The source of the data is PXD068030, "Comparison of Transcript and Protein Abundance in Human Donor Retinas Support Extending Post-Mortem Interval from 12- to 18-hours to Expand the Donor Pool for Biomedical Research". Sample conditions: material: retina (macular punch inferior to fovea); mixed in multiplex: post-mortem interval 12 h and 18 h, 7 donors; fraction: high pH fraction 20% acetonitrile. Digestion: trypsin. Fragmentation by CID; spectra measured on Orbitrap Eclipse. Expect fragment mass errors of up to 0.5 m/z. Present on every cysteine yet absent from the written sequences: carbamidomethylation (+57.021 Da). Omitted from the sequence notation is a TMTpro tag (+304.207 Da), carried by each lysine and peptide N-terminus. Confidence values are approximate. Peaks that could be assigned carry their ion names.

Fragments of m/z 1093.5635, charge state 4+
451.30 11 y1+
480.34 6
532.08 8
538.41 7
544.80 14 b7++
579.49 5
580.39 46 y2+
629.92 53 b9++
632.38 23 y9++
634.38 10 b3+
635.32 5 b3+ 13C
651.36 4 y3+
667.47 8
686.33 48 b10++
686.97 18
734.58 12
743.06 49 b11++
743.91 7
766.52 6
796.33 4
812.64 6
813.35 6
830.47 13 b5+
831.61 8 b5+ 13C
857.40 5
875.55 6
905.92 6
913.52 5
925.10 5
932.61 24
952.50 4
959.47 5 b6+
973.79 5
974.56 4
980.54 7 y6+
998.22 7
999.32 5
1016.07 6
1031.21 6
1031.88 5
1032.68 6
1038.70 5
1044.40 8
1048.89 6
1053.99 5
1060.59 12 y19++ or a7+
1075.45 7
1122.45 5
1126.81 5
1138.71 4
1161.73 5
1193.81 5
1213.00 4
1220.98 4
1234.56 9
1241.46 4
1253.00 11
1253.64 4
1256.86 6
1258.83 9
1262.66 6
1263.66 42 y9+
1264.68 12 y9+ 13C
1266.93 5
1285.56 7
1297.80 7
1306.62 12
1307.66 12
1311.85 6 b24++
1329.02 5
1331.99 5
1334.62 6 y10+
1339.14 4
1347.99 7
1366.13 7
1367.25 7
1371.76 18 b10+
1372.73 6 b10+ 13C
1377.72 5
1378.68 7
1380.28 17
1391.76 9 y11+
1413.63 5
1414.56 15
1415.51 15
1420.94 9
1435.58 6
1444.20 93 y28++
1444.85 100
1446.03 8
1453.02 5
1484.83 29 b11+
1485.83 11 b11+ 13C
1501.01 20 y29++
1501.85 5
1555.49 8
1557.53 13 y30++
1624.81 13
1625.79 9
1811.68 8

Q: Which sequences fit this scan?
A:
1. AEEPVEEAVIIPGADADAAVGTLVSAAEGAPGEEAEAEK, 99%

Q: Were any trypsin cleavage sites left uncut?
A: No site was missed.